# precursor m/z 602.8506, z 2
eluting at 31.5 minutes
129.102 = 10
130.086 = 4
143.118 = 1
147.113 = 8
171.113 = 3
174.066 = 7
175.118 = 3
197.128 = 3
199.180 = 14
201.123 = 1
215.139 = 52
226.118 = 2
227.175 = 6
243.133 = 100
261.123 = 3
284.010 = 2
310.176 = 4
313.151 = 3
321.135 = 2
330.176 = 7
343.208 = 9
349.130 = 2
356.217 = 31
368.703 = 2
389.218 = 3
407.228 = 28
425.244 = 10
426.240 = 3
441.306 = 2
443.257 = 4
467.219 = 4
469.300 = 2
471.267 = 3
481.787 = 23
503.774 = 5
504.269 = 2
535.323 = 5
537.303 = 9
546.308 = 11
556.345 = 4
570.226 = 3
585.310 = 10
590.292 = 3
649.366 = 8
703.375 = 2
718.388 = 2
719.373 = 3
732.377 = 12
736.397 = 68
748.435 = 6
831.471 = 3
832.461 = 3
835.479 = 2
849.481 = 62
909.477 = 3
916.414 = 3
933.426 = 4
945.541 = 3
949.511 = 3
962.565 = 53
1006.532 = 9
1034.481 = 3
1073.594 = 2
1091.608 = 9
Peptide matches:
- LEIISNKPYK (0.99)
Mods: none | Chemical formula: C56H93N13O16 | Calculated mass: 1203.6863 Da | Intensity explained: 82% | Backbone bonds with an ion: 9 of 9 | Protein: DIS3-like exonuclease 1 (DIS3L, Q8TF46) | Order taken from the database: none
What each peak is:
| m/z | ion |
|---|---|
| 147.113 | y1+ |
| 310.176 | y2+ |
| 407.228 | y3+ |
| 535.323 | y4+ |
| 649.366 | y5+ |
| 736.397 | y6+ |
| 368.703 | y6++ |
| 849.481 | y7+ |
| 425.244 | y7++ |
| 962.565 | y8+ |
| 481.787 | y8++ |
| 1091.608 | y9+ |
| 546.308 | y9++ |
| 243.133 | b2+ |
| 356.217 | b3+ |
| 469.300 | b4+ |
| 129.102 | y1-H2O+ |
| 130.086 | y1-NH3+ |
| 389.218 | y3-H2O+ |
| 718.388 | y6-H2O+ |
| 719.373 | y6-NH3+ |
| 831.471 | y7-H2O+ |
| 832.461 | y7-NH3+ |
| 945.541 | y8-NH3+ |
| 1073.594 | y9-H2O+ |
| 537.303 | y9-H2O++ |
| 215.139 | a2+ |
| 441.306 | a4+ |
| 199.180 | int II-CO |
| 201.123 | int IS |
| 227.175 | int II |
| 261.123 | int PY |
| 330.176 | int SNK |
| 443.257 | int ISNK |

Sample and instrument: Sampled organism(s): Homo sapiens. For digestion, trypsin was used. Fragmentation technique: HCD.